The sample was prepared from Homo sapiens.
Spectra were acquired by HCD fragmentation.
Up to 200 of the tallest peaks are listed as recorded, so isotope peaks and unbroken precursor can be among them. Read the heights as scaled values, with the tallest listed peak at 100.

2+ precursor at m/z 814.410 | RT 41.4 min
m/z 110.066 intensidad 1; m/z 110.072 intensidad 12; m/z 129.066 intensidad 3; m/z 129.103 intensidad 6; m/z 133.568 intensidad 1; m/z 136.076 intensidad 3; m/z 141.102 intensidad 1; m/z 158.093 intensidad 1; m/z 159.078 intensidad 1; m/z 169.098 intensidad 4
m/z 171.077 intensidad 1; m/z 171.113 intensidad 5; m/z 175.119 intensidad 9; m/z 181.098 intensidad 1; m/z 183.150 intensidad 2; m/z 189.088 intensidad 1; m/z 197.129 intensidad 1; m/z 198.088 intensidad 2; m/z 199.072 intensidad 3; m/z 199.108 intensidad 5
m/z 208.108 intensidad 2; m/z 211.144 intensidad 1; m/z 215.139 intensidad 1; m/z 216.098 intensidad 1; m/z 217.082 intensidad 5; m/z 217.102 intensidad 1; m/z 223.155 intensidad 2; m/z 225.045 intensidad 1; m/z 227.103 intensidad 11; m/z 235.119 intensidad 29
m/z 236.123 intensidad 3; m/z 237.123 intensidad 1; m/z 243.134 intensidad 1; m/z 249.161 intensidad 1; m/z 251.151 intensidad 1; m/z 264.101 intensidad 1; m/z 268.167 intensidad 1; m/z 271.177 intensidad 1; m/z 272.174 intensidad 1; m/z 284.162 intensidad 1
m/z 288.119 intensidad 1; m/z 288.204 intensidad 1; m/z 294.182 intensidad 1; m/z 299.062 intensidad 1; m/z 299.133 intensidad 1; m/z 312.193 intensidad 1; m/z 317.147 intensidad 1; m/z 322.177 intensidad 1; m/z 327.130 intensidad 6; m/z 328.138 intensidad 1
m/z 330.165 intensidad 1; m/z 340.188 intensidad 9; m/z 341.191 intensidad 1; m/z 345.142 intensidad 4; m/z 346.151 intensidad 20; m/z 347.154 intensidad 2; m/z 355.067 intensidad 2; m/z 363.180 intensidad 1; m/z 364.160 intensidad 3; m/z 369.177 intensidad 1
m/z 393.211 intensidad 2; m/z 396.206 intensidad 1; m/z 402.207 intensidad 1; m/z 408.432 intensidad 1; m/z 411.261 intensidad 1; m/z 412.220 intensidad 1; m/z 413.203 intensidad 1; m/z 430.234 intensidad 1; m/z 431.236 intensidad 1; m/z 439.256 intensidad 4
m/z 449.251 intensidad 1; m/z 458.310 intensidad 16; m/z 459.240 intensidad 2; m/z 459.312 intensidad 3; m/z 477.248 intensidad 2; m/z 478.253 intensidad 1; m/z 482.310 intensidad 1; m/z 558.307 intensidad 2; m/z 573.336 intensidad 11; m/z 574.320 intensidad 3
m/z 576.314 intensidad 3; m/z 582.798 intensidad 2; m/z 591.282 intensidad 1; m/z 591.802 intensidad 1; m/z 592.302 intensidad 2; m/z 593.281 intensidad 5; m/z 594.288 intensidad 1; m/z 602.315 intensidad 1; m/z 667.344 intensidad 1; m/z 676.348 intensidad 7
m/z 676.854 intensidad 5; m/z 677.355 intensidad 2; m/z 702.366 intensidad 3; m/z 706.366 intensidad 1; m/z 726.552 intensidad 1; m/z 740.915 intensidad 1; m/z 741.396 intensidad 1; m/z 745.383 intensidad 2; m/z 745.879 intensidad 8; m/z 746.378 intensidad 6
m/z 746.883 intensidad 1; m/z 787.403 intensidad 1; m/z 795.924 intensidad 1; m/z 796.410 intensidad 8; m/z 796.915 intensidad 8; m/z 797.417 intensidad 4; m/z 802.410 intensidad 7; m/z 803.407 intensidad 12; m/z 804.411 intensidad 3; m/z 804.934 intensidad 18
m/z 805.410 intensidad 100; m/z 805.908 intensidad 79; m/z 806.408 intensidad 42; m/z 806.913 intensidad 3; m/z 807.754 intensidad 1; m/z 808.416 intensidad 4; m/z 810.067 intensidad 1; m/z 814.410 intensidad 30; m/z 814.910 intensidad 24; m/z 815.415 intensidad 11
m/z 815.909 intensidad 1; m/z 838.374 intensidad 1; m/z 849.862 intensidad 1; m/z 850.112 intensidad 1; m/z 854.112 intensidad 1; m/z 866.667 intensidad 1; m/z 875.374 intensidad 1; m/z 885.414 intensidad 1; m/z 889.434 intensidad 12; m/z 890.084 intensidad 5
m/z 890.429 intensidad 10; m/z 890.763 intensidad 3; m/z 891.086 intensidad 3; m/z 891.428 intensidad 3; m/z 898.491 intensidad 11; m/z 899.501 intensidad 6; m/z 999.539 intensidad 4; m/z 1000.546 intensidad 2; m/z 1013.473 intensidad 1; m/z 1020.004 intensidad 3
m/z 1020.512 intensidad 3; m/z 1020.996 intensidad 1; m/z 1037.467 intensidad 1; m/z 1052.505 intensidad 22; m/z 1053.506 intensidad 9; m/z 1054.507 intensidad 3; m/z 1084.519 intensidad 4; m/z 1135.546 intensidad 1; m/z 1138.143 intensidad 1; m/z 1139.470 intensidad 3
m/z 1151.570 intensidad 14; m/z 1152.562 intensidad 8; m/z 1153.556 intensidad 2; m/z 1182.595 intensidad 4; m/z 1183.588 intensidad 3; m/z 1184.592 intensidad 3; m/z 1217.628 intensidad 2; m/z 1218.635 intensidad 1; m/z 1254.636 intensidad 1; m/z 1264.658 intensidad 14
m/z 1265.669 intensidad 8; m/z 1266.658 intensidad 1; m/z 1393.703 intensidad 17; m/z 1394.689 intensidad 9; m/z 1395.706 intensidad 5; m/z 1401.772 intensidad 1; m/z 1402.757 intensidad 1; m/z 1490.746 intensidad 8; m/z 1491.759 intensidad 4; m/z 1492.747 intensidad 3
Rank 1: HPEIVYSGGDDGLLR
Certainty: 0.99
Elemental formula: C71H110N20O24
Theoretical neutral mass: 1626.8002 Da
Explained intensity: 67%
Backbone bonds with an ion: 12 of 14
Taxon: Homo sapiens
Residues the ladder does not order: G9-D10, G12-L13
Fragment ions: 175.12 y1, 288.20 y2, 458.31 y4, 573.34 y5, 745.38 y7, 802.41 y8, 889.43 y9, 1052.51 y10, 1151.57 y11, 1264.66 y12, 1393.70 y13, 1490.75 y14, 745.88 y14(2+), 235.12 b2, 364.16 b3, 477.25 b4, 576.31 b5, 158.09 y1-NH3, 271.18 y2-NH3, 346.15 b3-H2O, 459.24 b4-H2O, 558.31 b5-H2O, 1037.47 b10-H2O, 449.25 a4, 805.41 precursor-H2O(2+), 814.41 precursor(2+), 171.11 int(GL), 199.11 int(PE-CO), 215.14 int(EI-CO), 227.10 int(PE), 243.13 int(EI), 322.18 int(PEI-H2O), 340.19 int(PEI), 439.26 int(PEIV), 602.32 int(PEIVY), 110.07 imm(H), 136.08 imm(Y), 236.12 b2 13C, 341.19 int(PEI) 13C, 347.15 b3-H2O 13C, 459.31 y4 13C, 746.38 y14(2+) 13C, 746.88 y14(2+) 13C2, 805.91 precursor-H2O(2+) 13C, 806.41 precursor-H2O(2+) 13C2, 806.91 precursor-H2O(2+) 13C3, 814.91 precursor(2+) 13C, 815.42 precursor(2+) 13C2, 1053.51 y10 13C, 1054.51 y10 13C2, 1265.67 y12 13C, 1491.76 y14 13C